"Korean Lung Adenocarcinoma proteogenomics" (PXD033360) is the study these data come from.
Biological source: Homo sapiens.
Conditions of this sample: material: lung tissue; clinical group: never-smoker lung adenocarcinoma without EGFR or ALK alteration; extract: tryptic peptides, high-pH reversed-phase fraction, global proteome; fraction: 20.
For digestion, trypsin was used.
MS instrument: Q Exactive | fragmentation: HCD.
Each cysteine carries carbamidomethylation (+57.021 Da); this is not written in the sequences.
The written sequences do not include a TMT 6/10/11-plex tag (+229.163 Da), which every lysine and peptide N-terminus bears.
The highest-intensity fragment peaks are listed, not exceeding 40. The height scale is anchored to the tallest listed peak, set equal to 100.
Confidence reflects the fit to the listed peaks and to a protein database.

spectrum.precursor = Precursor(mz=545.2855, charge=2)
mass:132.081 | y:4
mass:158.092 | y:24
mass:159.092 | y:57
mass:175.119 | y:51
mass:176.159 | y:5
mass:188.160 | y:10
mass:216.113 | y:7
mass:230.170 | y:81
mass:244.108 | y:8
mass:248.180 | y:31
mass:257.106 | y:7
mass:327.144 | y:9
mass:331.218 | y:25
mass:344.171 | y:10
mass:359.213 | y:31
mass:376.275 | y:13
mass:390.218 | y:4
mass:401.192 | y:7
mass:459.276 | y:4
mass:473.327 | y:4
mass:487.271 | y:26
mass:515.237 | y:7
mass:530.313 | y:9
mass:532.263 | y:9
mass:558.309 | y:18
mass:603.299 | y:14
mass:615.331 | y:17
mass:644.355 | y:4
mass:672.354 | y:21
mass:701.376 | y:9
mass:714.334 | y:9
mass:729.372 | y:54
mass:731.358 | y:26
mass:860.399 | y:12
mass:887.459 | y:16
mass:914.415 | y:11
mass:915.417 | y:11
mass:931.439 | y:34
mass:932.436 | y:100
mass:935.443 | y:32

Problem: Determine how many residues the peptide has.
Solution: A total of 8 residues.

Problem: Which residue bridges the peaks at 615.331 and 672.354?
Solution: The gap equals 57.023 and corresponds to glycine (G), which has a residue mass of 57.021.

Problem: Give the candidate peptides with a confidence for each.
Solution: EQAGGGWR, probability 0.99

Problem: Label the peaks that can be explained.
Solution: 158.092 is y1-NH3, 159.092 is Imm-W, 175.119 is y1, 216.113 is int GW-CO, 230.170 is tag ion, 244.108 is int GW, 331.218 is a1, 344.171 is y2-NH3, 359.213 is b1, 401.192 is y3-NH3, 459.276 is a2, 487.271 is b2, 515.237 is y5-NH3, 530.313 is a3, 532.263 is y5, 558.309 is b3, 603.299 is y6, 615.331 is b4, 644.355 is a5, 672.354 is b5, 701.376 is a6, 714.334 is y7-NH3, 729.372 is b6, 731.358 is y7

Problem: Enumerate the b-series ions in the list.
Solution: b1, b2, b3, b4, b5 and b6.

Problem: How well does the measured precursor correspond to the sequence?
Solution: By calculation the m/z is 545.2856, which means an error of -0.1 ppm.

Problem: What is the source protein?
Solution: Lipolysis-stimulated lipoprotein receptor (LSR, Q86X29), residues 478 to 485.

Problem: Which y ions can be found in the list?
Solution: y1, y5, y6 and y7.